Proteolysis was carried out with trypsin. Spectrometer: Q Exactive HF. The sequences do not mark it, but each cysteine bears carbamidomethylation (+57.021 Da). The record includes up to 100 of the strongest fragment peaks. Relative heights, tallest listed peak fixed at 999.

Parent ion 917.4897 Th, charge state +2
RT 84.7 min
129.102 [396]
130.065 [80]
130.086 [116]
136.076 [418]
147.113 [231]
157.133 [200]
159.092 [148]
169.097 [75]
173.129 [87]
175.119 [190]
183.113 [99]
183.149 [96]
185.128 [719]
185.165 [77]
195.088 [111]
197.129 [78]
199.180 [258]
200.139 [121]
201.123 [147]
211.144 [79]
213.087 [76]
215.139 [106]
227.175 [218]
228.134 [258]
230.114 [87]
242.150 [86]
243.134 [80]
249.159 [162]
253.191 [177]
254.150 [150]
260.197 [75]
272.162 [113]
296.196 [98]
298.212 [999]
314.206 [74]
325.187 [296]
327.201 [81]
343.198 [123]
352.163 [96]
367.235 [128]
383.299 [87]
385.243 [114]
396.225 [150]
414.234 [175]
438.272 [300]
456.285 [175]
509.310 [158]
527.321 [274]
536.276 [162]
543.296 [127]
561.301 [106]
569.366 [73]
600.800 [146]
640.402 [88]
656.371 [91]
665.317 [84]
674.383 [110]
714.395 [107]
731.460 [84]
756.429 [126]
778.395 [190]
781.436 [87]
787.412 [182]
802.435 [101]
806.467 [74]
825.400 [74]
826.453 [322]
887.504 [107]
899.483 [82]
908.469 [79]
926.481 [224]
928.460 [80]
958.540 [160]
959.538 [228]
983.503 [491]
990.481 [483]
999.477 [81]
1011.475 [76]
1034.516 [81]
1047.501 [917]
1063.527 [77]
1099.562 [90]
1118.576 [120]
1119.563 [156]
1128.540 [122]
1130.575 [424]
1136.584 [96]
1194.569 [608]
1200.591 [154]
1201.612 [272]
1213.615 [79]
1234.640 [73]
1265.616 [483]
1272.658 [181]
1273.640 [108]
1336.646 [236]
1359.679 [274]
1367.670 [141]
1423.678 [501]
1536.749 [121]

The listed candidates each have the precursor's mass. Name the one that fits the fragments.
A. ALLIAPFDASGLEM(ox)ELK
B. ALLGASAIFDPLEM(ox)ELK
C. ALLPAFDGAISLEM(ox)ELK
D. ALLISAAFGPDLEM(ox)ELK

Result: D, ALLISAAFGPDLEM(ox)ELK. How many b and y ions match? 9 for A, 10 for B, 8 for C and 16 for D.

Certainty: almost certain, 99%
Assignments: 147.11 = y1, 260.20 = y2, 536.28 = y4, 665.32 = y5, 778.40 = y6, 990.48 = y8, 1047.50 = y9, 1194.57 = y10, 1265.62 = y11, 1336.65 = y12, 1423.68 = y13, 1536.75 = y14, 185.13 = b2, 298.21 = b3, 569.37 = b6, 640.40 = b7, 129.10 = y1-H2O, 130.09 = y1-NH3, 926.48 = y8-CH4SO, 983.50 = y9-CH4SO, 1130.58 = y10-CH4SO, 1201.61 = y11-CH4SO, 1359.68 = y13-CH4SO, 157.13 = a2, 230.11 = int(SAA), 254.15 = int(ISA-H2O), 272.16 = int(ISA), 296.20 = int(LIS-H2O), 314.21 = int(LIS), 343.20 = int(ISAA), 385.24 = int(LISA)